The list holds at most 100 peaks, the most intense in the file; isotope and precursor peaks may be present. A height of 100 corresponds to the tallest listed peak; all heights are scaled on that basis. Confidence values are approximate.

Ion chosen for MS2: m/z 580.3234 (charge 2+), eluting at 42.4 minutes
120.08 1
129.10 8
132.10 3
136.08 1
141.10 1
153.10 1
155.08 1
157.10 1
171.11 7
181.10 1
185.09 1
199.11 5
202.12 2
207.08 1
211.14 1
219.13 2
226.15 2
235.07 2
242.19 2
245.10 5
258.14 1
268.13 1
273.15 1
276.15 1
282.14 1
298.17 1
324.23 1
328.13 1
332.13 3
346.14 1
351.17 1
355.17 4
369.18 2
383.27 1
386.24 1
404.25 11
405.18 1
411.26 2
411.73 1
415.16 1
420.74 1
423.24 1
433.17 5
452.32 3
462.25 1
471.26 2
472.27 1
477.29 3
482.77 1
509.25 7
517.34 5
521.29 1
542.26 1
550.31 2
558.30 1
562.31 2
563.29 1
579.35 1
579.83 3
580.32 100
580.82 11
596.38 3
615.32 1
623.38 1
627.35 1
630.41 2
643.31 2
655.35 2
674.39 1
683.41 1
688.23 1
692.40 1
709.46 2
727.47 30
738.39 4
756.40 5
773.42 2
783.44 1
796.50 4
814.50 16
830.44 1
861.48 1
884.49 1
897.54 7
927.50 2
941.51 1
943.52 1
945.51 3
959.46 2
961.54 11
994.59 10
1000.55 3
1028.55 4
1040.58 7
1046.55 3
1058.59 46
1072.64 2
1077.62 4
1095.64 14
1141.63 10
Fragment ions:
132.10  y1 +L
219.13  y2 +S
276.15  y3 +G
404.25  y4 +K
517.34  y5 +L
630.41  y6 +L
727.47  y7 +P
814.50  y8 +S
961.54  y9 +M[Oxidation]
1058.59  y10 +P
199.11  b2 +TP
346.14  b3 +M[Oxidation]
433.17  b4 +S
643.31  b6 +PL
756.40  b7 +L
884.49  b8 +K
941.51  b9 +G
471.26  b9^2
1028.55  b10 +S
258.14  y3-18
386.24  y4-18
709.46  y7-18
897.54  y9-64
994.59  y10-64
1040.58  y10-18
521.29  y10-17^2
181.10  b2-18
282.14  b3-64
328.13  b3-18
369.18  b4-64
415.16  b4-18
692.40  b7-64
738.39  b7-18
462.25  b9-18^2
171.11  a2
405.18  a4
615.32  a6
1000.55  a10
580.32  precursor^2
157.10  SP-28 internal
185.09  SP internal
207.08  M[Oxidation]S-28 internal
211.14  PL internal
235.07  M[Oxidation]S internal
242.19  LK internal
245.10  PM[Oxidation] internal
273.15  KGS internal
298.17  SPL internal
324.23  PLL internal
332.13  PM[Oxidation]S internal
411.26  SPLL internal
452.32  PLLK internal
542.26  PM[Oxidation]SPL internal
596.38  PLLKGS internal
655.35  PM[Oxidation]SPLL internal
580.82  precursor^2 iso1
Interpretation: TPM[Oxidation]SPLLKGSL (99%)
Elemental formula: C51H90N12O16S
Mass error: +0.3 ppm
Explained intensity: 77%
Cleavages seen: 10 of 10
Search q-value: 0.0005
From protein: Pecanex-like protein 3 (PCNX3, Q9H6A9)
Order not fixed by the main ion series: none

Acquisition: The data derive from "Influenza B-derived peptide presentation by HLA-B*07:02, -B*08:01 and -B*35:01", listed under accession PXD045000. The analysed material came from Homo sapiens. The peptides were measured without protease digestion. MS used: Q Exactive.